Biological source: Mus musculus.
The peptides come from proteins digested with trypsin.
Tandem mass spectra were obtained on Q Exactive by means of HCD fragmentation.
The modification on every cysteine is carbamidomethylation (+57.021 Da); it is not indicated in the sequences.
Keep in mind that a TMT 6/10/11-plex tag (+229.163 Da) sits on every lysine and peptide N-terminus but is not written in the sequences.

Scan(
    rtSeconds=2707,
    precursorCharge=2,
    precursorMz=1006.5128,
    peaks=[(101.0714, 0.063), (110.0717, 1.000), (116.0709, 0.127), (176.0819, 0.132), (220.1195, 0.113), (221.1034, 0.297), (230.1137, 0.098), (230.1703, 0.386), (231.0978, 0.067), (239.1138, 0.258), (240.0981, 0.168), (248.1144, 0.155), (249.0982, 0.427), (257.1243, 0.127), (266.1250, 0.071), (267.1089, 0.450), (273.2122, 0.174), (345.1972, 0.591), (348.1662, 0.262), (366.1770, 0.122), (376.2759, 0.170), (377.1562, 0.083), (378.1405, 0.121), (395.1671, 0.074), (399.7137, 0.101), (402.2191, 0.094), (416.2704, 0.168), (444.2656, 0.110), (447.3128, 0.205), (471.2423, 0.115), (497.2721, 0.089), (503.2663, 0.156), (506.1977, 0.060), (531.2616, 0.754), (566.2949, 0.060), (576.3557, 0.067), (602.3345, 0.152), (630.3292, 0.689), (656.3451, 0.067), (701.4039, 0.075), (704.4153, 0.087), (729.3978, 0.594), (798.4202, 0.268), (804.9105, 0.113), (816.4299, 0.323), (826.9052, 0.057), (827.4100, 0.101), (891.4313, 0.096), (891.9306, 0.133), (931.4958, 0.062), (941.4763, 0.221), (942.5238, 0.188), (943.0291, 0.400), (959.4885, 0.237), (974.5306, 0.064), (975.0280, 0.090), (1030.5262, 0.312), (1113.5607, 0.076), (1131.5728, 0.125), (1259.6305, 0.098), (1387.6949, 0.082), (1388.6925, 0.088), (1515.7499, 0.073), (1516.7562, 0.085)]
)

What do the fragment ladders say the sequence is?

The precursor m/z of 1006.5128 at charge 2+ translates to a neutral mass of 2011.011 Da.

b series, read from the N-terminus, beginning at a proton (1.007):
b1 345.1972: +344.1899 = D with the terminal +229.16
b2 402.2191: +57.0219 = G
b3 531.2616: +129.0425 = E
b4 630.3292: +99.0676 = V
b5 729.3978: +99.0686 = V
b6 816.4299: +87.0321 = S
b7 959.4885: +143.0586 = E(+14.02)
b8 1030.5262: +71.0377 = A
b9 1131.5728: +101.0466 = T
b10 1259.6305: +128.0577 = Q
b11 1387.6949: +128.0644 = Q
b12 1515.7499: +128.0550 = Q
Delta (MH+ - H2O - last b): 478.26 = an open gap

Partial sequence: DGEVVSE[Methyl]ATQQQ[gap 478.26].

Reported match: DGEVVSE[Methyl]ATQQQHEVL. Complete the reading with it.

478.26: HEVL, 478.254 by calculation
Whole peptide: calculated 2011.006 Da, measured 2011.011.

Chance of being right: 90%
Peak assignments: 101.0714 [imm Q]; 110.0717 [imm H]; 230.1137 [TQ internal]; 230.1703 [cleaved tag]; 231.0978 [SE[Methyl] internal]; 239.1138 [HE-CO internal]; 249.0982 [HE-H2O internal]; 257.1243 [QQ internal]; 266.1250 [QH internal]; 267.1089 [HE internal]; 345.1972 [b1]; 348.1662 [HEV-H2O internal]; 366.1770 [HEV internal]; 377.1562 [QHE-H2O internal]; 395.1671 [QHE internal]; 402.2191 [b2]; 497.2721 [y4]; 503.2663 [a3]; 531.2616 [b3]; 602.3345 [a4]; 630.3292 [b4]; 701.4039 [a5]; 729.3978 [b5]; 798.4202 [b6-H2O]; 816.4299 [b6]; 826.9052 [b13++]; 827.4100 [b13++ M+1]; 891.4313 [b14++]; 891.9306 [b14++ M+1]; 931.4958 [a7]; 941.4763 [b7-H2O]; 959.4885 [b7]; 1030.5262 [b8]; 1113.5607 [b9-H2O]; 1131.5728 [b9]; 1259.6305 [b10]; 1387.6949 [b11]; 1388.6925 [b11 M+1]; 1515.7499 [b12]; 1516.7562 [b12 M+1]